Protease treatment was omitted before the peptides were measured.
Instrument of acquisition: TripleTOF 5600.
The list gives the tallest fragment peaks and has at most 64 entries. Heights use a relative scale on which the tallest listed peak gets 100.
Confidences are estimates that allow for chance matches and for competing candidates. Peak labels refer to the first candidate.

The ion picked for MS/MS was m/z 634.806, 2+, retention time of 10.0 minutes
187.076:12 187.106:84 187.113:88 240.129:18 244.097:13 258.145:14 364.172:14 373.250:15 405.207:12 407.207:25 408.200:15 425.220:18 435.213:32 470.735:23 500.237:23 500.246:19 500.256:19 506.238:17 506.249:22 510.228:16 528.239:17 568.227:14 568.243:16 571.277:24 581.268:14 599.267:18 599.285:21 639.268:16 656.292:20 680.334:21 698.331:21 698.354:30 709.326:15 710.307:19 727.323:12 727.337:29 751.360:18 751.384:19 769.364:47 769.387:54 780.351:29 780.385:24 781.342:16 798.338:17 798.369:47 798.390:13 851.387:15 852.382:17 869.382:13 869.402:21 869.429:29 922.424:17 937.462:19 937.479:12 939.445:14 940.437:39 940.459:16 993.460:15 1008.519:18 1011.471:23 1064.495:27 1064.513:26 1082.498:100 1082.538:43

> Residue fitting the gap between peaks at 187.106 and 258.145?
Observed difference: 71.039. Matching residue: alanine (A). Residue mass: 71.037.

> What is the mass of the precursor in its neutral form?
1267.597 Da. Working: subtract the proton mass 1.00728 from the m/z, then multiply by 2.

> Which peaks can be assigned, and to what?
y2 187.106, y3-H2O 240.129, y3 258.145, a6 500.246, b6-H2O 510.228, b6 528.239, b7-NH3 568.243, b8-NH3 639.268, b8 656.292, b9-H2O 709.326, b9-NH3 710.307, b9 727.337, b10-H2O 780.351, b10-NH3 781.342, b10 798.369, y11 798.390, b11-H2O 851.387, b11-NH3 852.382, b11 869.402, b12-H2O 922.424, b12 940.459, b13-H2O 993.460, b13 1011.471, b14-H2O 1064.513, b14 1082.538

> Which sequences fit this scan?
QPSASGGAAAAAAAPA
Certainty: 0.90
Other candidates: none close